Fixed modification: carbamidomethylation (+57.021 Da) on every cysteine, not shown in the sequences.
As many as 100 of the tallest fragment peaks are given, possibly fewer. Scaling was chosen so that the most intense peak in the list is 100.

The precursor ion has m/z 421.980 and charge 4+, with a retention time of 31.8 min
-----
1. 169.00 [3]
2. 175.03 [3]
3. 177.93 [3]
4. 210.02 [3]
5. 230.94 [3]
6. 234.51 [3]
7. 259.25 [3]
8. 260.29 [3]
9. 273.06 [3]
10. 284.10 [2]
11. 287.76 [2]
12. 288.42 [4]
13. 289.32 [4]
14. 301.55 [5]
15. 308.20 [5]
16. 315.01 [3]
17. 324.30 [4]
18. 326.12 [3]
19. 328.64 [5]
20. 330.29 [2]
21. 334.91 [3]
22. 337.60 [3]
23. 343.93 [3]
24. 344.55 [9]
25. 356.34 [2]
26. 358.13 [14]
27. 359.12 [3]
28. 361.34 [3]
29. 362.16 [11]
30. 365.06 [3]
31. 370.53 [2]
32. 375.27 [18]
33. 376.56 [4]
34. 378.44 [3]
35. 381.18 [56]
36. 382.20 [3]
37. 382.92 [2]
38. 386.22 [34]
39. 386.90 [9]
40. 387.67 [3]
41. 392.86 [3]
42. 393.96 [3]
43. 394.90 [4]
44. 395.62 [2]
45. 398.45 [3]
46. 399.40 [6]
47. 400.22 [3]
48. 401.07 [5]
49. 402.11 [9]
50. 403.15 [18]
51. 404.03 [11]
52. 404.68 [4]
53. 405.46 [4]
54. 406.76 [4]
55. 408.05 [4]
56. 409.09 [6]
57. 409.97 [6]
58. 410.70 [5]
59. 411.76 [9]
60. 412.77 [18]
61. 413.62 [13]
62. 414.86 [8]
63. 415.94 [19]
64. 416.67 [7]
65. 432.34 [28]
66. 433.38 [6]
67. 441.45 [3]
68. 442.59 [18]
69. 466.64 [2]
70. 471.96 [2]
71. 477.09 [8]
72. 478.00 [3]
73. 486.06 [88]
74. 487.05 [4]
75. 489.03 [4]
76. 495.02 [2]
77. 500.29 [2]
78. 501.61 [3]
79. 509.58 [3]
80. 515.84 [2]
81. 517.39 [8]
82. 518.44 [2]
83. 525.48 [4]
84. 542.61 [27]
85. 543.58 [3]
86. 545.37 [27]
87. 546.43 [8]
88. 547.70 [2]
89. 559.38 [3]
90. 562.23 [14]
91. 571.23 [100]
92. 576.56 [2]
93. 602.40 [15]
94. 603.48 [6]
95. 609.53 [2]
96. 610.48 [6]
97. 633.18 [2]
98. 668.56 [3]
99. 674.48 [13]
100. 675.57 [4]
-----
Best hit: RFAGIGLSNTAEHRR, 99%
PTMs: none
Elemental formula: C71H117N27O21
Theoretical neutral mass: 1683.8917 Da
Explained intensity: 51%
Cleavages seen: 6 of 14
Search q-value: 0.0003
Protein: Fructose-bisphosphate aldolase, glycosomal (ALD, P07752)
Location: 53-67
Protein's organism: Trypanosoma brucei
Observed mass: 1683.891 Da
Ions assigned: 358.13 = b(7)^2 or b(3)-17, 362.16 = y(9)^3, 375.27 = b(3), 381.18 = y(10)^3, 402.11 = b(8)^2, 432.34 = b(4), 433.38 = b(4) M+1, 442.59 = y(7)^2, 486.06 = y(8)^2, 517.39 = a(5), 542.61 = y(9)^2, 545.37 = b(5), 546.43 = b(5) M+1, 571.23 = y(10)^2, 602.40 = b(6), 603.48 = b(6) M+1

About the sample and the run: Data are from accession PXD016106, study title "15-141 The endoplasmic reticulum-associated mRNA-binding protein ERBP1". Sampled organism(s): Trypanosoma brucei. Sample details: material: bloodstream-form cells, affinity-purified protein complexes; extract: tandem affinity purification eluate. Enzymatic digestion was performed using trypsin. Fragmentation: CID; instrument: LTQ Orbitrap. MS2 resolution: low (0.5 m/z tolerance).